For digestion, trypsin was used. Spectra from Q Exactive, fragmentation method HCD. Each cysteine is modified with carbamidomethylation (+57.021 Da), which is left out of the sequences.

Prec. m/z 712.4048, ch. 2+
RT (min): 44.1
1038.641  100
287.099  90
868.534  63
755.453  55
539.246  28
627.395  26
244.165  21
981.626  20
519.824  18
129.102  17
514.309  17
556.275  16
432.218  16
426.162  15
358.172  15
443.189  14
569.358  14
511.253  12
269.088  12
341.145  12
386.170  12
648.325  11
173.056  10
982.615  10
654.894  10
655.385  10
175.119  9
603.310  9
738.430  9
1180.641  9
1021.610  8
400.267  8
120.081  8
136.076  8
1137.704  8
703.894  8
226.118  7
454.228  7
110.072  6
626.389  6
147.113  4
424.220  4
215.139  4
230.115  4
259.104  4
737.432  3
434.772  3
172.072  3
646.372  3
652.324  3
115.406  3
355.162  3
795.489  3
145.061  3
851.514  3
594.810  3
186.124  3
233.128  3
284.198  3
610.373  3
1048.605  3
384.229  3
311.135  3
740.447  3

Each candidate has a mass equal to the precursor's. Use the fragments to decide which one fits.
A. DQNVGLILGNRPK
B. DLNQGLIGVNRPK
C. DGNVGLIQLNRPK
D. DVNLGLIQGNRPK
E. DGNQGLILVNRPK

DGNVGLIQLNRPK, candidate C. The b and y ion matches total 6 for A, 6 for B, 20 for C, 6 for D and 11 for E.

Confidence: 0.99
Peak identities:
  129.10 y1-H2O
  145.06 a2
  147.11 y1
  172.07 GN internal
  173.06 b2
  244.17 y2
  259.10 a3
  269.09 b3-H2O
  284.20 GLI internal
  287.10 b3
  358.17 a4
  386.17 b4
  400.27 y3
  426.16 b5-NH3
  434.77 y7 2+
  443.19 b5
  514.31 y4
  519.82 y9 2+
  539.25 b6-NH3
  556.28 b6
  569.36 y10 2+
  610.37 y5-NH3
  627.40 y5
  646.37 y12-NH3 2+
  652.32 b7-NH3
  654.89 y12 2+
  703.89 precursor-NH3 2+
  738.43 y6-NH3
  755.45 y6
  851.51 y7-NH3
  868.53 y7
  981.63 y8
  1021.61 y9-NH3
  1038.64 y9
  1137.70 y10
  1180.64 b11